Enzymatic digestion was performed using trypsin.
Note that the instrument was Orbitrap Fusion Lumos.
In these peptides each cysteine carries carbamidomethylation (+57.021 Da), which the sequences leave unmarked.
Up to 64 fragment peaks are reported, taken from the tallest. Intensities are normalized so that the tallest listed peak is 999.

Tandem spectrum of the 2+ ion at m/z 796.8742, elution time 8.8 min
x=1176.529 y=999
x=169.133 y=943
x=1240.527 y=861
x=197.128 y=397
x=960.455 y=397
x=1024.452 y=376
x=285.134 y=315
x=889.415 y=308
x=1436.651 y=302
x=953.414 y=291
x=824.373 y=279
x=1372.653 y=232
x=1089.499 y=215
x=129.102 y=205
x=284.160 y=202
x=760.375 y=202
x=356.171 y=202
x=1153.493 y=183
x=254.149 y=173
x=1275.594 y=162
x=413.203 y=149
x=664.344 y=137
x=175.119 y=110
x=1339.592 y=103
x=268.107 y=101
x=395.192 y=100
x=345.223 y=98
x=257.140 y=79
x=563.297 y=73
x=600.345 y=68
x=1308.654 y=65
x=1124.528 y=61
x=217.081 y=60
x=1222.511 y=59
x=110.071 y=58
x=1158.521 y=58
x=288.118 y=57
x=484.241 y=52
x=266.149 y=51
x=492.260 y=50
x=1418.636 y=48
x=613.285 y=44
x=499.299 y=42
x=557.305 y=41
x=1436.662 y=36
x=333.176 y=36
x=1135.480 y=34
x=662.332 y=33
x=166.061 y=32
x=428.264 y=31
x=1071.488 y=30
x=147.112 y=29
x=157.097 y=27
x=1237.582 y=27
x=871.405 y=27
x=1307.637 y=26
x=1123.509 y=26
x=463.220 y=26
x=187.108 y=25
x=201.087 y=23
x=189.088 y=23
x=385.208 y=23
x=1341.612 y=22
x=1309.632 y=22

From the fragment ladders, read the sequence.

Precursor neutral mass is 1591.734 Da (m/z 796.8742, charge state 2+).

Series: y; read from: C-terminus; start: water plus a proton (19.018):
y1 175.119: +156.101 = R
y3 345.223: +170.104 = a gap that fits A + V, or G + L/I (order open)
y4 492.260: +147.037 = M(+15.99)
y5 563.297: +71.037 = A
y6 664.344: +101.047 = T
y7 824.373: +160.029 = C(+57.02)
y8 953.414: +129.041 = E
y9 1024.452: +71.038 = A
y10 1153.493: +129.041 = E
y11 1240.527: +87.034 = S
y12 1339.592: +99.065 = V
y13 1436.651: +97.059 = P
Intact peptide (MH+) less the final y ion: 156.09 = a gap that fits R, or G + V (order open)

b series, reading in from the N-terminus, initial value a proton (1.007):
b 157.097: +156.090 = a gap that fits R, or G + V (order open)
b 254.149: +97.052 = P
b 1418.636: +1164.487 = residues left unassigned
Remainder from the last b ion to MH+ minus water: 156.09 = R

The steps fix [156.090]PVSEAECTAM[+15.9949][170.104]R, where a mass stands for residues that they leave open.

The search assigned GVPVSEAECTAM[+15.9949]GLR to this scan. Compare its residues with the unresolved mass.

156.090 = GV (calculated 156.090)
170.104 = GL (calculated 170.106)
The whole peptide comes to 1591.733 Da, against 1591.734 measured.

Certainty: 0.99
Fragment assignments: [(175.119, "y1"), (345.223, "y3"), (492.260, "y4"), (563.297, "y5"), (664.344, "y6"), (824.373, "y7"), (953.414, "y8"), (1024.452, "y9"), (1153.493, "y10"), (1240.527, "y11"), (1339.592, "y12"), (1436.651, "y13"), (157.097, "b2"), (254.149, "b3"), (1418.636, "b14"), (428.264, "y4-CH4SO"), (499.299, "y5-CH4SO"), (600.345, "y6-CH4SO"), (760.375, "y7-CH4SO"), (889.415, "y8-CH4SO"), (960.455, "y9-CH4SO"), (1089.499, "y10-CH4SO"), (1135.480, "y10-H2O"), (1176.529, "y11-CH4SO"), (1222.511, "y11-H2O"), (1275.594, "y12-CH4SO"), (1372.653, "y13-CH4SO"), (129.102, "a2"), (266.149, "internal PVS-H2O"), (284.160, "internal PVS"), (288.118, "internal SEA"), (413.203, "internal PVSE"), (484.241, "internal PVSEA"), (613.285, "internal PVSEAE")]